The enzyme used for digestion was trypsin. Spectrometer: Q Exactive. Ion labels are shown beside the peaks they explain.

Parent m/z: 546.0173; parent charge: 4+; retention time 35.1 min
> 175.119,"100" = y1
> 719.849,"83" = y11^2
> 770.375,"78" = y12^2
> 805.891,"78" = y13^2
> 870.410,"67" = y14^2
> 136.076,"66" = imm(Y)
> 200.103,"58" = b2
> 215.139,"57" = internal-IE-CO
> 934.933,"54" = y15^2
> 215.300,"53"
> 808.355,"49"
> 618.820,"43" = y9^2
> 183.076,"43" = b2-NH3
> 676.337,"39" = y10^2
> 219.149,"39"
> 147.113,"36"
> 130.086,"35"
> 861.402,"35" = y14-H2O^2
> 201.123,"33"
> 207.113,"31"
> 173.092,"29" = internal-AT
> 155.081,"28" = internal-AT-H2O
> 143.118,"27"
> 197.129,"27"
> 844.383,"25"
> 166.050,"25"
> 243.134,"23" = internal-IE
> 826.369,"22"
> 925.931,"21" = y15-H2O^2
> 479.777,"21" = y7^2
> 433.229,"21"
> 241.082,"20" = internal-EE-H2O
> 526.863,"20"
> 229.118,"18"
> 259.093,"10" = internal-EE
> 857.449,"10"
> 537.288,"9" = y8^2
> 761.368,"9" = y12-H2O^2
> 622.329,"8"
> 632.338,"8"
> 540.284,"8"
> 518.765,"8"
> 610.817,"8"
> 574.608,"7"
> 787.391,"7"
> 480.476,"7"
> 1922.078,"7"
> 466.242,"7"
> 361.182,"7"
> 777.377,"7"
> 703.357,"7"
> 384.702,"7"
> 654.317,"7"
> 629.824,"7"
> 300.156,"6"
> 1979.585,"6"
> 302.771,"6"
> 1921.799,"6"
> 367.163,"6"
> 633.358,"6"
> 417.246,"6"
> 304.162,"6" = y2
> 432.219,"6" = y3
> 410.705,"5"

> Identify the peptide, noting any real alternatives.
1. AQIEEATSDYDREKLQER 99%

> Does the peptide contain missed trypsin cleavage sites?
Yes: after R12 and K14 (2 in all).

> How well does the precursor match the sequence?
The calculated m/z equals 546.0159; accordingly, the error equals +2.5 ppm.

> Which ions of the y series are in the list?
y1, y2, y3, y7, y8, y9, y10, y11, y12, y13, y14 and y15.

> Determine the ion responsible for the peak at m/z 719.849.
The ion at m/z 719.849 is y11^2, corresponding to the last 11 residues (SDYDREKLQER), charge 2+.